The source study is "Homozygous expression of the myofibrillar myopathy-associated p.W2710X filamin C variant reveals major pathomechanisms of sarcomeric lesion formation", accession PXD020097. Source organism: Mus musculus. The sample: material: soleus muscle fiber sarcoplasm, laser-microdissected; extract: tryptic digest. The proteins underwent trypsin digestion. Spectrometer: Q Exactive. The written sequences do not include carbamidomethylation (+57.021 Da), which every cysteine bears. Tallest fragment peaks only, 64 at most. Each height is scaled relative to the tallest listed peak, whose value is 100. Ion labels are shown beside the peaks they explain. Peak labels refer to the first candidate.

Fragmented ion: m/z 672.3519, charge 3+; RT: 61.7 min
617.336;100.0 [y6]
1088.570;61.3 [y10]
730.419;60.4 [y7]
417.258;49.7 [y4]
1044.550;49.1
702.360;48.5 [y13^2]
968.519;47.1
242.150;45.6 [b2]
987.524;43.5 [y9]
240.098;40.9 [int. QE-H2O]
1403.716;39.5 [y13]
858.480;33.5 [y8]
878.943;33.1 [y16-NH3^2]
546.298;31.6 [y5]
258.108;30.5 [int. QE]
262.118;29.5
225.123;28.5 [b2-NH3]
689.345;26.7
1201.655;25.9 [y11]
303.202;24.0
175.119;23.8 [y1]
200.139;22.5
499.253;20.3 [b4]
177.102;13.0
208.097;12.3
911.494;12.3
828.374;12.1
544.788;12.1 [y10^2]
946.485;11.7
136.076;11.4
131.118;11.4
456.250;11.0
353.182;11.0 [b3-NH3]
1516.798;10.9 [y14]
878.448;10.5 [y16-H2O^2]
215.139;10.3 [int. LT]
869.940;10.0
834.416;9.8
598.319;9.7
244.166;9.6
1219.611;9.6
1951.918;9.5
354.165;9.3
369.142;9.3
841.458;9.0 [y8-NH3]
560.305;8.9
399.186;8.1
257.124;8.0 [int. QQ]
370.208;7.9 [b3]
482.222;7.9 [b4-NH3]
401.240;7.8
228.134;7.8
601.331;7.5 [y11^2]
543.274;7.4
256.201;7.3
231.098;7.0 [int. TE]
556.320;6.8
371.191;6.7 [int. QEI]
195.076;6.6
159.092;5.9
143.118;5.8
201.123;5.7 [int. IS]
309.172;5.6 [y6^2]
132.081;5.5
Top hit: LQQEISDLTEQIAEGGKR - secure, 99%
Formula: C84H143N25O32
Monoisotopic mass: 2014.0331 Da
Matched intensity: 65%
Bonds covered: 13 of 17
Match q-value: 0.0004
Observed mass: 2014.034 Da
Stretches of unproven order: L1-Q2, S6-D7, G15-K17